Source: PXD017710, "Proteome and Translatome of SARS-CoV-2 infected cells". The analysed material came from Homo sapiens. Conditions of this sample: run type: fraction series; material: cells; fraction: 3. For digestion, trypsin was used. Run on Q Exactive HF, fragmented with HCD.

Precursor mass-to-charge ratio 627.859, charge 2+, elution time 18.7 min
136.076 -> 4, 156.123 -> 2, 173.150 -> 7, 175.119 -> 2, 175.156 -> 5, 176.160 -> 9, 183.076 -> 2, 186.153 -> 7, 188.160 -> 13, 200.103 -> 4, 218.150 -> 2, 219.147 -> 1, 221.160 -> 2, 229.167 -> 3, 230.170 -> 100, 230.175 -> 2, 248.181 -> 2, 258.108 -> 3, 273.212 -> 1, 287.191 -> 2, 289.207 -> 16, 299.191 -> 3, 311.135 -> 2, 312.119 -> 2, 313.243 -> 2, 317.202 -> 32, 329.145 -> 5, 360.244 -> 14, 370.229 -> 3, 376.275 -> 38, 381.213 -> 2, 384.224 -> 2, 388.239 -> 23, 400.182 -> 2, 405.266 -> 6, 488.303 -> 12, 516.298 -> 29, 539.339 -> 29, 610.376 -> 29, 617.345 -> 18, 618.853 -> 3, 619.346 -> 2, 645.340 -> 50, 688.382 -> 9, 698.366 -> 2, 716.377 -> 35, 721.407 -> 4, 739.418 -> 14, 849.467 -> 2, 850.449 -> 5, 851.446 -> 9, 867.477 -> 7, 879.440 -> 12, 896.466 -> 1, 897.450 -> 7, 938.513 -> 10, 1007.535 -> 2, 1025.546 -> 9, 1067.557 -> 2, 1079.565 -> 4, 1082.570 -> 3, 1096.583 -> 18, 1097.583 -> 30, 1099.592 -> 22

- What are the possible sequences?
  [TMT6plex]-SAQEAYK[TMT6plex]
Confidence: 99%
Close rivals: none

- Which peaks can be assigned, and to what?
  y1 376.275
y2 539.339
y3 610.376
y4 739.418
y5 867.477
y6 938.513
b1 317.202
b2 388.239
b3 516.298
b4 645.340
b5 716.377
b6 879.440
y4-H2O 721.407
y5-H2O 849.467
y5-NH3 850.449
b2-H2O 370.229
b5-H2O 698.366
a1 289.207
a2 360.244
a3 488.303
a4 617.345
a5 688.382
a6 851.446
prec-H2O++ 618.853
prec-NH3++ 619.346
int. AQ 200.103
int. QE 258.108
int. AQE-H2O 311.135
int. AQE 329.145
int. AQEA 400.182
imm(Y) 136.076
cleaved tag 230.170

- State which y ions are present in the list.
  y1, y2, y3, y4, y5 and y6.